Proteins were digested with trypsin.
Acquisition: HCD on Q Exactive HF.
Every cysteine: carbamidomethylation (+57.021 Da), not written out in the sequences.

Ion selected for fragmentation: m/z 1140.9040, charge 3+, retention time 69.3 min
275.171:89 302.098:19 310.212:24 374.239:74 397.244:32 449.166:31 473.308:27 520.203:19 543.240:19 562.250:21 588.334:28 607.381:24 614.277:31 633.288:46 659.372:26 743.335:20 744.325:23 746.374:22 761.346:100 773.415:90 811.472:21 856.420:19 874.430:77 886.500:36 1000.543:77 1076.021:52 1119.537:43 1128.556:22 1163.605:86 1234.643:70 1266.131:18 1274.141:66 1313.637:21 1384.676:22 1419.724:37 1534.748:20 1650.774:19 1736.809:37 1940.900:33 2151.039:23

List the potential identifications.
ALQDDAFIPVISPIGFSDDGQAYNINADVVAGK, probability 99%

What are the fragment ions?
y3 at 275.17; y4 at 374.24; y5 at 473.31; y6 at 588.33; y7 at 659.37; y8 at 773.42; y9 at 886.50; y10 at 1000.54; y11 at 1163.61; y12 at 1234.64; y14 at 1419.72; y15 at 1534.75; y17 at 1736.81; y19 at 1940.90; y21 at 2151.04; y21++ at 1076.02; y22++ at 1119.54; y25++ at 1274.14; b5 at 543.24; b6 at 614.28; b7 at 761.35; b8 at 874.43; b7-H2O at 743.34; b7-NH3 at 744.33; b8-H2O at 856.42; int DDA at 302.10; int IPV at 310.21; int PVIS at 397.24; int DDAF at 449.17; int PVISPI at 607.38

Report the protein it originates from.
Acetylglutamate kinase (argB, Q0KF61), residues 179 to 211.

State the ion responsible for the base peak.
At m/z 761.346: b7, corresponding to the first 7 residues (ALQDDAF), charge 1+.

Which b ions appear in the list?
b5, b6, b7 and b8.

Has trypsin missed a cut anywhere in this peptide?
None were missed.